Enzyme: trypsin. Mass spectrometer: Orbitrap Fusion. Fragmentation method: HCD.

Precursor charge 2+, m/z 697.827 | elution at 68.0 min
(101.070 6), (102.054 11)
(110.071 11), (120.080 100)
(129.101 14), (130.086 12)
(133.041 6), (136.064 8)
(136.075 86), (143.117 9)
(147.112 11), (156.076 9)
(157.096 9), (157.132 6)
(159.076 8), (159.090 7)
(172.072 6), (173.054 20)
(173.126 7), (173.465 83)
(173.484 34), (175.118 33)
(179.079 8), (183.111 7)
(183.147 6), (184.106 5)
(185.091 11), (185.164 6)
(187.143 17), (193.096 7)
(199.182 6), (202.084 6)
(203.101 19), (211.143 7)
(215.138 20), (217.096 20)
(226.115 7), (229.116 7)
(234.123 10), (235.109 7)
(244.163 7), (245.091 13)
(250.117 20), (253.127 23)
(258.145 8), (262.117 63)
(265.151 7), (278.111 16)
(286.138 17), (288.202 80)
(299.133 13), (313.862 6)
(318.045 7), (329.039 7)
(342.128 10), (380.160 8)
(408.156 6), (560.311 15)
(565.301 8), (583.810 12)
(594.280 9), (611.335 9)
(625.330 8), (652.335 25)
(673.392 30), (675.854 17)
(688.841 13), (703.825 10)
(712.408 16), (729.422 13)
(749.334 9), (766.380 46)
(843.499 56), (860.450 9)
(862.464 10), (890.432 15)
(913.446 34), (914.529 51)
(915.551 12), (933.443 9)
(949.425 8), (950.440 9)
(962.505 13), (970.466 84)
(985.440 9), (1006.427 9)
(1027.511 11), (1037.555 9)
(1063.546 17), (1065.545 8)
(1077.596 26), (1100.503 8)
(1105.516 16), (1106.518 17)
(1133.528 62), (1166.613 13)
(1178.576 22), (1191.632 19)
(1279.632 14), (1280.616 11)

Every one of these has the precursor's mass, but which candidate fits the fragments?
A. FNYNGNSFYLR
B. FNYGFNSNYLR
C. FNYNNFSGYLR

B = FNYGFNSNYLR. Matched ions (b and y): 5 for A, 9 for B and 5 for C.

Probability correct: 99%
What each peak is:
immonium F: 120.080
immonium Y: 136.075
y1+: 175.118
a2+: 234.123
b2-NH3+: 245.091
b2+: 262.117
y2+: 288.202
b3-NH3+: 408.156
y4+: 565.301
y5+: 652.335
y6+: 766.380
y7+: 913.446
y8+: 970.466
y9+: 1133.528